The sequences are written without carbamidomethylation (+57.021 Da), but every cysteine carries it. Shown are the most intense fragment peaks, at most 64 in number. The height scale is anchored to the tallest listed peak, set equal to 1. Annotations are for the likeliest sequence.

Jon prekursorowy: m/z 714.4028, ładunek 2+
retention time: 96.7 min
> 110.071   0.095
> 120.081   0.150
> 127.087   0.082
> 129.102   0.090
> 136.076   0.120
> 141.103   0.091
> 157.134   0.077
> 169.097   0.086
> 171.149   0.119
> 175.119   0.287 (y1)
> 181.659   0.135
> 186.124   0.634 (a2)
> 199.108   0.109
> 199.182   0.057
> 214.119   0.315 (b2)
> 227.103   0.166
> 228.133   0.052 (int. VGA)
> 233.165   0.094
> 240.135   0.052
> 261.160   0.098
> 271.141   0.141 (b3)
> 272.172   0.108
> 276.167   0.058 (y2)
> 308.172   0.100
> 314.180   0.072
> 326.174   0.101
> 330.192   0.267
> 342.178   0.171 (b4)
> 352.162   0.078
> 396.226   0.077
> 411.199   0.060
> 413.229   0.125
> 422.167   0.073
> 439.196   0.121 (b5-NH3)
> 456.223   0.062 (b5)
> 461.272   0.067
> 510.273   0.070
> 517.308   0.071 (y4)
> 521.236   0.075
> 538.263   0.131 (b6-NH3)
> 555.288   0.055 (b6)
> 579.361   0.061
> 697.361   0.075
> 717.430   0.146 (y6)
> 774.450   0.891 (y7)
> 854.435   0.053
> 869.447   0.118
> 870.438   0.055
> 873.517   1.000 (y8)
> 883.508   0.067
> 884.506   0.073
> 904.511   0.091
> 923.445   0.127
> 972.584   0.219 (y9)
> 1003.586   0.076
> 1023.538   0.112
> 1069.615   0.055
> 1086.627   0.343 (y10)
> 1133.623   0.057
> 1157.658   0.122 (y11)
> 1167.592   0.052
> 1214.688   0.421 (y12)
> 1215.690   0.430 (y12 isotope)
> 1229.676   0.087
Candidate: NVGANVVGSLLQTR (firm)
Modified residues: none; Chemical formula: C60H106N20O20; Intensity explained: 58%; Source protein: DNA polymerase III subunit alpha (dnaE1, P9WNT7); Location: 866-879; Taxon: Mycobacterium tuberculosis; Neutral mass: 1426.791 Da; Stretches of unproven order: N1-V2, S9-L10, L11-Q12

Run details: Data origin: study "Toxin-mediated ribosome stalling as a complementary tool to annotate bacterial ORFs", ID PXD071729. Material from Mycobacterium tuberculosis H37Rv was analysed. Digested with trypsin. Spectra were acquired on Orbitrap Eclipse.